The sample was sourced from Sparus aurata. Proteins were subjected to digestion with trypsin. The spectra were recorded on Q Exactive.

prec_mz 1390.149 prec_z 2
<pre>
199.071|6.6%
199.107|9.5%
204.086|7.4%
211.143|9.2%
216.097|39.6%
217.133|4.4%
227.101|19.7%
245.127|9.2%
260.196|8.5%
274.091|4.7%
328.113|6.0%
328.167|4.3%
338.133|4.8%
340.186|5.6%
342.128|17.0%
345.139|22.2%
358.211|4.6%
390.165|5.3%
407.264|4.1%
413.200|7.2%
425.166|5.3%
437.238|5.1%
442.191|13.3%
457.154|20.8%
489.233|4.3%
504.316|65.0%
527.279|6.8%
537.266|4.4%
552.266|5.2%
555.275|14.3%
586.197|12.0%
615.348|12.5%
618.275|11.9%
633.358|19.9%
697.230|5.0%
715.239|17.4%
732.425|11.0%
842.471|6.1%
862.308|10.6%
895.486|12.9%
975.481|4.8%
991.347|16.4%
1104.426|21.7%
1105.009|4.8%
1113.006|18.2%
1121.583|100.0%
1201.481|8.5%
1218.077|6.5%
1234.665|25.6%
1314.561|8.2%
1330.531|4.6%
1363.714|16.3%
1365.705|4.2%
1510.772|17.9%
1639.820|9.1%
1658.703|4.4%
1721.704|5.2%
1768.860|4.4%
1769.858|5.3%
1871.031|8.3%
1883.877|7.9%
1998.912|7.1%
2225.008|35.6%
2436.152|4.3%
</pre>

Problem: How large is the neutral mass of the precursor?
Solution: 2778.283 Da, calculated as (m/z − 1.00728) × 2.

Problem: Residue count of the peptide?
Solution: Residue count: 23.

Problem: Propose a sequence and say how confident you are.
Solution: SQEPLPEDDEEFELPEYVEPFLK
Est. probability: 99%

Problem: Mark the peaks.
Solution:
m/z 199.071: b2-NH3
m/z 199.107: internal EP-CO
m/z 211.143: internal PL
m/z 216.097: b2
m/z 217.133: internal PF-CO
m/z 227.101: internal EP
m/z 245.127: internal PF
m/z 260.196: y2
m/z 328.113: b3-NH3
m/z 340.186: internal EPL
m/z 342.128: internal PED
m/z 345.139: b3
m/z 358.211: internal PFL
m/z 390.165: internal PEY
m/z 407.264: y3
m/z 425.166: b4-NH3
m/z 437.238: internal EPLP
m/z 442.191: b4
m/z 457.154: internal PEDD
m/z 489.233: internal PEYV
m/z 504.316: y4
m/z 527.279: a5
m/z 537.266: b5-H2O
m/z 552.266: internal PLPED
m/z 555.275: b5
m/z 586.197: internal PEDDE
m/z 615.348: y5-H2O
m/z 618.275: internal PEYVE
m/z 633.358: y5
m/z 715.239: internal PEDDEE
m/z 732.425: y6
m/z 895.486: y7
m/z 1113.006: y18²⁺
m/z 1121.583: y9
m/z 1218.077: y20²⁺
m/z 1234.665: y10
m/z 1363.714: y11
m/z 1510.772: y12
m/z 1639.820: y13
m/z 1658.703: b14
m/z 1768.860: y14
m/z 1769.858: y14 isotope
m/z 1883.877: y15
m/z 1998.912: y16
m/z 2225.008: y18

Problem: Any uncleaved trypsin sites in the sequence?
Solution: Missed sites: 0.

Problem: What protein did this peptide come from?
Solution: Pre-mRNA-processing-splicing factor 8 (PRPF8, A0A671XKY5), residues 370 to 392.

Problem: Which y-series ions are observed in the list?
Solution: y2, y3, y4, y5, y6, y7, y9, y10, y11, y12, y13, y14, y15, y16, y18 and y20.

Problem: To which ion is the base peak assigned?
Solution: At m/z 1121.583: y9, corresponding to the last 9 residues (PEYVEPFLK), charge 1+.